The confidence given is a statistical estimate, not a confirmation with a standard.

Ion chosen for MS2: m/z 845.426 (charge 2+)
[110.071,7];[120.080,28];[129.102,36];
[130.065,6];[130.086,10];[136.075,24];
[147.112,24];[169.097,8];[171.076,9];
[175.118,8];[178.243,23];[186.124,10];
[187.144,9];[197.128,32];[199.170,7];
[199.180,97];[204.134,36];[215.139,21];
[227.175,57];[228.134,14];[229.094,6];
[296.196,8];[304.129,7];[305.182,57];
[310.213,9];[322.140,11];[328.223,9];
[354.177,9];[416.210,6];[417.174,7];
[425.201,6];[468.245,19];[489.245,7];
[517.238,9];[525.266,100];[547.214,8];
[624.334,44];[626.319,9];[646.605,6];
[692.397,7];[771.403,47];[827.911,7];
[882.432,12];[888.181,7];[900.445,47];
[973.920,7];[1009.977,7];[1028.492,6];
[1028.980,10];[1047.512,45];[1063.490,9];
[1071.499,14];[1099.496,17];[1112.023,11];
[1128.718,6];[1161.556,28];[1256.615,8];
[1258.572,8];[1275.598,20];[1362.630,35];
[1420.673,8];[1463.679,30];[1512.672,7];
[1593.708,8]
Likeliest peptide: LLTSNNFEFVGYTGK
Chance of being right: 99%
Calculated monoisotopic mass: 1688.8410 Da | Intensity explained: 77% | Bonds covered: 13 of 14 | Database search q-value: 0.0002 | Neutral mass: 1688.837 Da
Explained peaks: imm(F) 120.080 | y1-H2O 129.102 | y1-NH3 130.086 | imm(Y) 136.075 | y1 147.112 | y2-H2O 186.124 | internal LT-CO 187.144 | internal LT-H2O 197.128 | a2 199.180 | y2 204.134 | internal LT 215.139 | b2 227.175 | internal NN 229.094 | internal GYT-H2O 304.129 | y3 305.182 | b3-H2O 310.213 | internal GYT 322.140 | b3 328.223 | internal TSNN 417.174 | y4 468.245 | y5 525.266 | y6 624.334 | b6-NH3 626.319 | y7 771.403 | y8-H2O 882.432 | y8 900.445 | y9 1047.512 | y10 1161.556 | y11-NH3 1258.572 | y11 1275.598 | y12 1362.630 | y13 1463.679

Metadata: Material from Prevotella intermedia ATCC 25611 = DSM 20706 was analysed. Conditions of this sample: strain: ATCC 25611; medium: brain-heart infusion and tryptic soy broth with hemin, vitamin K and cysteine; time: 24 h growth. Protein cleavage by trypsin. Instrument: Orbitrap Fusion Lumos; fragmentation: HCD.